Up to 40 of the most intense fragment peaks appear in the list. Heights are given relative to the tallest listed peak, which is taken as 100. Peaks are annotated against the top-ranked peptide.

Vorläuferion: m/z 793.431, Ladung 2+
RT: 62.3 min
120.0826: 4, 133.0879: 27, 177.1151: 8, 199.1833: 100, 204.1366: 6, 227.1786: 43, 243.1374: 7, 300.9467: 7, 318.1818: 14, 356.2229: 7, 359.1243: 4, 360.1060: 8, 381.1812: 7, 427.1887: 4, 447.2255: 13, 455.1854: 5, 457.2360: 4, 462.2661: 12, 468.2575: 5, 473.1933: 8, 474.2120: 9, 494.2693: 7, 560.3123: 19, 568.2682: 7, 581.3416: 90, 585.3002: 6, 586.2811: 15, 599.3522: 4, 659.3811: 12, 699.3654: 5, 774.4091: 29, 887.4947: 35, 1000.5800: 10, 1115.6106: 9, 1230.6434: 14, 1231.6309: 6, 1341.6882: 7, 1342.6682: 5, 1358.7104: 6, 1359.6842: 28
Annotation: 204.1366 is y2 +GK | 318.1818 is y3 +N | 447.2255 is y4 +E | 560.3123 is y5 +L | 659.3811 is y6 +V | 774.4091 is y7 +D | 887.4947 is y8 +I | 1000.5800 is y9 +I | 1115.6106 is y10 +D | 1230.6434 is y11 +N[+0.9840] | 1359.6842 is y12 +E | 227.1786 is b2 +LI | 356.2229 is b3 +E | 586.2811 is b5 +N[+0.9840]D | 699.3654 is b6 +I | 568.2682 is b5-H2O | 199.1833 is a2 | 243.1374 is internal IE | 360.1060 is internal EN[+0.9840]D | 457.2360 is internal N[+0.9840]DII | 473.1933 is internal IEN[+0.9840]D
Proposed peptide: LIEN[+0.9840]DIIDVLENGK (99%)
Modified residues: deamidation on N4; Monoisotopic mass: 1584.8247 Da; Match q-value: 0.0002; Protein: ATP-dependent 6-phosphofructokinase (pfkA, A0A2R8A0G9); Organism: Carnobacterium divergens; Measured neutral mass: 1584.847 Da; Residues the ladder does not order: G13-K14

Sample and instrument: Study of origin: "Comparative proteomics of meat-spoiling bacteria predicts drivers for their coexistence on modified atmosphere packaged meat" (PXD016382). The enzyme used for digestion was trypsin. The mass spectrometer used was Q Exactive HF-X, with HCD as the fragmentation method.